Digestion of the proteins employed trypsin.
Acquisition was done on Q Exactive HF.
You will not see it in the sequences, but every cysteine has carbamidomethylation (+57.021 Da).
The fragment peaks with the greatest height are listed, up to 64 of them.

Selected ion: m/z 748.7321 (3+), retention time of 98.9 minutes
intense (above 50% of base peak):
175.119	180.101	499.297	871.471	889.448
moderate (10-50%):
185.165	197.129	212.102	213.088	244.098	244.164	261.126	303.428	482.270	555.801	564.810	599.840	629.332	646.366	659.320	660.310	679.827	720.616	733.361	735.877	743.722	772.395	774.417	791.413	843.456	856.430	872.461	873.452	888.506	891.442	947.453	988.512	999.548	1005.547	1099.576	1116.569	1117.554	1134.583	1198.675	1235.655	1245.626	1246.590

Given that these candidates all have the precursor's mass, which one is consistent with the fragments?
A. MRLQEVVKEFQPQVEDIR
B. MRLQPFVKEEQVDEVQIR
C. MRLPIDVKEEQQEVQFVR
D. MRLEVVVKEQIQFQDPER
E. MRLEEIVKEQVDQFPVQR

Best fit: E
How many b and y ions does each candidate match? 1 for A, 1 for B, 1 for C, 2 for D and 15 for E.

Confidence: high, 99%
Peak labels: 175.119 = y1 | 499.297 = y4 | 646.366 = y5 | 774.417 = y6 | 889.448 = y7 | 988.512 = y8 | 1116.569 = y9 | 1245.626 = y10 | 659.320 = b5 | 772.395 = b6 | 871.471 = b7 | 999.548 = b8 | 564.810 = b9^2 | 735.877 = b12^2 | 873.452 = b14^2 | 482.270 = y4-17 | 629.332 = y5-17 | 555.801 = b9-18^2 | 791.413 = b13-17^2 | 197.129 = int(PV)